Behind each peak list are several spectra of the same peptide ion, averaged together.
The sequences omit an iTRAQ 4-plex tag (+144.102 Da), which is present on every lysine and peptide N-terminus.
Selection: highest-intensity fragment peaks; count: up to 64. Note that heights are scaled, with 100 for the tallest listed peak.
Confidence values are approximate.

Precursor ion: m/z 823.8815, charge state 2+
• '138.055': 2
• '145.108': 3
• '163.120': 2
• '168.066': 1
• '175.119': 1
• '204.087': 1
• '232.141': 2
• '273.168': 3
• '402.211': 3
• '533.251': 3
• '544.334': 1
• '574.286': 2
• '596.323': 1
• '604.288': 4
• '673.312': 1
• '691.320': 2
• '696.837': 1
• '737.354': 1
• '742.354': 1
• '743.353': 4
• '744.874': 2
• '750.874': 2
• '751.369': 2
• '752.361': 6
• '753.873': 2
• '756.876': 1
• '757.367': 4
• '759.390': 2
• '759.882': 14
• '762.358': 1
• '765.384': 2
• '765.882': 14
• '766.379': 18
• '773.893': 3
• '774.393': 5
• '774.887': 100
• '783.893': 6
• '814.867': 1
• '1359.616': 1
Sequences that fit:
* DREPTQHWT(+79.97)PR [50%]
* DREPT(+79.97)QHWTPR [10%]
Localization is not certain.
Ion assignments for the leading candidate:
  774.887 p-H3PO4++
  743.353 b5
  145.108 intact tag
  232.141 a1
  175.119 y1
  814.867 p-H2O++

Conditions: Sample origin: Mus musculus. Note that fragmentation was by HCD.